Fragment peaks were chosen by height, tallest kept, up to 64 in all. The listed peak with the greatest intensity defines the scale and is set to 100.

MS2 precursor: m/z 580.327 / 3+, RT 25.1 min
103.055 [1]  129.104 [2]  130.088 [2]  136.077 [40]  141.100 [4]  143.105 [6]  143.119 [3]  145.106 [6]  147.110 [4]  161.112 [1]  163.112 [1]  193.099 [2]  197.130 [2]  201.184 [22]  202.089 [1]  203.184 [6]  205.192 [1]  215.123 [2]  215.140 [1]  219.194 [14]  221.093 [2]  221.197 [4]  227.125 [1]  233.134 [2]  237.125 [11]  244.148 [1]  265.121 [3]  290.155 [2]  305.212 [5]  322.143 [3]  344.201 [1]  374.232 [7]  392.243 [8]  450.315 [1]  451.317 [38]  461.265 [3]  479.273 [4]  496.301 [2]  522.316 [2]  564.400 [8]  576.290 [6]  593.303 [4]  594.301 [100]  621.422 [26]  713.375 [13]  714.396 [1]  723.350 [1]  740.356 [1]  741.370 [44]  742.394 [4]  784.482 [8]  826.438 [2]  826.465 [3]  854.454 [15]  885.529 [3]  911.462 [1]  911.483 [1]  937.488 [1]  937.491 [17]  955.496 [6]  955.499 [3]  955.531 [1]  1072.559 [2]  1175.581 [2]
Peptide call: (+304.21)-SSDFLTYGIK(+304.21), 70%; alternatively (+304.21)-SSDFLTYGLK(+304.21), 30%
The I/L forms fit the peaks equally well.
Measured neutral mass: 1737.959 Da
Fragment annotation under the best match: 136.077 [imm(Y)], 215.140 [internal LT], 221.093 [internal YG], 305.212 [intact tag], 392.243 [b1], 451.317 [y1], 461.265 [b2-H2O], 479.273 [b2], 564.400 [y2], 576.290 [b3-H2O], 594.301 [b3], 621.422 [y3], 713.375 [a4], 723.350 [b4-H2O], 741.370 [b4], 784.482 [y4], 854.454 [b5], 885.529 [y5], 937.491 [b6-H2O], 955.499 [b6], 1175.581 [b8]

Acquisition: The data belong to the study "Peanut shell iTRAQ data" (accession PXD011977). Biological source: Arachis hypogaea. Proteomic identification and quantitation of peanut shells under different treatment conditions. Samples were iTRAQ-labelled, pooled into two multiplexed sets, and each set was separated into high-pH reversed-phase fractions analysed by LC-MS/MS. Sample conditions: run type: fraction series; material: shell; extract: high-pH reversed-phase peptide fraction; itraq channels: mixed treatment conditions. Enzyme used for proteolysis: trypsin. Recorded on TripleTOF 5600.